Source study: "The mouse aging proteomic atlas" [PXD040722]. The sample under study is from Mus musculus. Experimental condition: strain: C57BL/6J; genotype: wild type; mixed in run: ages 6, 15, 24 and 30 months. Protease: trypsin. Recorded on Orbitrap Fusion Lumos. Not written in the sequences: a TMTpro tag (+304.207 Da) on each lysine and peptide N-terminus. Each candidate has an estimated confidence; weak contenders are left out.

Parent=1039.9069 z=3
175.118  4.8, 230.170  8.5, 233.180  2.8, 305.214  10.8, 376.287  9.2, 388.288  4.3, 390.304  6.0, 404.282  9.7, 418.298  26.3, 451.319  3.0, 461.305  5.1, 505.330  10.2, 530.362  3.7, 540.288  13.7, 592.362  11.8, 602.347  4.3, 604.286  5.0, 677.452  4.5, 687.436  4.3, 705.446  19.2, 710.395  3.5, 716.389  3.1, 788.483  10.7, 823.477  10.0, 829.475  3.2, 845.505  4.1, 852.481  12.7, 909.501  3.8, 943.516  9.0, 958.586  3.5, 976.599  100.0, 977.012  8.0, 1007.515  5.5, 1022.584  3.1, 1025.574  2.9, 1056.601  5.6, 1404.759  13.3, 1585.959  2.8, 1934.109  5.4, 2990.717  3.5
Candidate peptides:
#1 VM[Oxidation]DNLNLPKPQQIDIAVPANM[Oxidation]R [toss-up]
Observed mass: 3116.699 Da
Marked peaks: 175.12 y1 +R | 604.29 y5 | 404.28 b1 +V | 1007.52 b6 | 540.29 y5-CH4SO | 710.40 y7-CH4SO | 823.48 y8-CH4SO | 1404.76 y13-CH4SO | 1934.11 y15-CH4SO | 602.35 b3-CH4SO | 716.39 b4-CH4SO | 829.48 b5-CH4SO | 943.52 b6-CH4SO | 1056.60 b7-CH4SO | 1585.96 b9-CH4SO | 376.29 a1 | 305.21 whole tag